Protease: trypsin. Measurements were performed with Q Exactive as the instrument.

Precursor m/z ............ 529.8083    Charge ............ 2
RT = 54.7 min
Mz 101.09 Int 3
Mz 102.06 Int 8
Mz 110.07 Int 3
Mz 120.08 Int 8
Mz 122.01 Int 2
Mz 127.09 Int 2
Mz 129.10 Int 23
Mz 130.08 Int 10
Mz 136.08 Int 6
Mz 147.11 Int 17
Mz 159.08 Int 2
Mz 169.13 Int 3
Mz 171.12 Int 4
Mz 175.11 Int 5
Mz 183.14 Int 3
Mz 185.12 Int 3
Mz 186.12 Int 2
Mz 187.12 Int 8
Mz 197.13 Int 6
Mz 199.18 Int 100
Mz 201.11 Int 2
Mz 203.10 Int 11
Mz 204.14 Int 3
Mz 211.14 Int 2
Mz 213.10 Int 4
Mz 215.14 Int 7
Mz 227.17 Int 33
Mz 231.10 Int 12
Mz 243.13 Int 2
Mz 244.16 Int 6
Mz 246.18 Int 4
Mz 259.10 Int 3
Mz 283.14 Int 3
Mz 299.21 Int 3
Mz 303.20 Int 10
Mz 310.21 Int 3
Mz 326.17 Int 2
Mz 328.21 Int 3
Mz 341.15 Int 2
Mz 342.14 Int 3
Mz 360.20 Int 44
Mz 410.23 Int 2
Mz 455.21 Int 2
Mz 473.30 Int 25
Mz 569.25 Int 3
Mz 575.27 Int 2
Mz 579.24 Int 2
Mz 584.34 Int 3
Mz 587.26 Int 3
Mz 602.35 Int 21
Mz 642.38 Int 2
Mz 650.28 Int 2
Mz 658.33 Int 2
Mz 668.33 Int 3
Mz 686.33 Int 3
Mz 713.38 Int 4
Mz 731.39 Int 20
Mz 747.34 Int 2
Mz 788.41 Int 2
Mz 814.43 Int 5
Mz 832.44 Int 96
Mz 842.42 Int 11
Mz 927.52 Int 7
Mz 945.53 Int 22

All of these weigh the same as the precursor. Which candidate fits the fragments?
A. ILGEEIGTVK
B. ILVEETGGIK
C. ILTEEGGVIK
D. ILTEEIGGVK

Choice D (ILTEEIGGVK).

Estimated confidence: almost certain, 99%
Assigned peaks: y1 = 147.11; y2 = 246.18; y3 = 303.20; y6 = 602.35; y7 = 731.39; y8 = 832.44; y9 = 945.53; b2 = 227.17; y1-H2O = 129.10; y6-H2O = 584.34; y7-H2O = 713.38; y8-H2O = 814.43; y9-H2O = 927.52; b3-H2O = 310.21; a2 = 199.18; LT-H2O internal = 197.13; TE-CO internal = 203.10; LT internal = 215.14; TE internal = 231.10; EI internal = 243.13; E immonium = 102.06